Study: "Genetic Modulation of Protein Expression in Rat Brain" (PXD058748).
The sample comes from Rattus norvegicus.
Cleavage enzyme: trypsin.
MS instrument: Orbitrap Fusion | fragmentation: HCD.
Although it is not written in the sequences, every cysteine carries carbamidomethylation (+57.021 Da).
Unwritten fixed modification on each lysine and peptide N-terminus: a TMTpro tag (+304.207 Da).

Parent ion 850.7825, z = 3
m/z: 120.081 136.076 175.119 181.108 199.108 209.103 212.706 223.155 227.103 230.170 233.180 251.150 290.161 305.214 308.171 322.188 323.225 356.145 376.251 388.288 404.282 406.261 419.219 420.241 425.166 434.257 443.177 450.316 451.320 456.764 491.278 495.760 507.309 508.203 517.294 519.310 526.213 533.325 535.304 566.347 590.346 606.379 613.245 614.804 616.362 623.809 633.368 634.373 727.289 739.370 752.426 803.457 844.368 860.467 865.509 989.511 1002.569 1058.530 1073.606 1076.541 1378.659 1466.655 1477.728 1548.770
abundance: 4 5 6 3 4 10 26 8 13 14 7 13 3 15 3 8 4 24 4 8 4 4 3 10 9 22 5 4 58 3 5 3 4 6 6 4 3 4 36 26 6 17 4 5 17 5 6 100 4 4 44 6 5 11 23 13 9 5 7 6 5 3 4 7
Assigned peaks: y1 +K = 451.320, y2 +D = 566.347, y3 +W = 752.426, y4 +L = 865.509, y5 +H = 1002.569, y6 +A = 1073.606, b1 +E = 434.257, b2 +T = 535.304, b3 +V = 634.373, b5 +PE = 860.467, b6 +E = 989.511, b7 +S = 1076.541, b10 +TSN = 1378.659, b11 +V = 1477.728, b12 +A = 1548.770, b2-18 = 517.294, b3-18 = 616.362, b7-18 = 1058.530, a1 = 406.261, a2 = 507.309, a3 = 606.379, internal-AH-28 = 181.108, internal-PE-28 = 199.108, internal-AH = 209.103, internal-HL-28 = 223.155, internal-PE = 227.103, internal-HL = 251.150, internal-VAH = 308.171, internal-AHL = 322.188, internal-PEE = 356.145, internal-PEES = 443.177, cleaved tag = 305.214
What it could be:
- ETVPEESTSNVAHLWDK - confident
Mods: only the fixed ones
Elemental formula: C100[13C]14H178N24[15N]4O37
Theoretical neutral mass: 2549.3259 Da
Error: -0.1 ppm
Neutral mass: 2549.326 Da
Residues the ladder does not order: P4-E5, T8-N10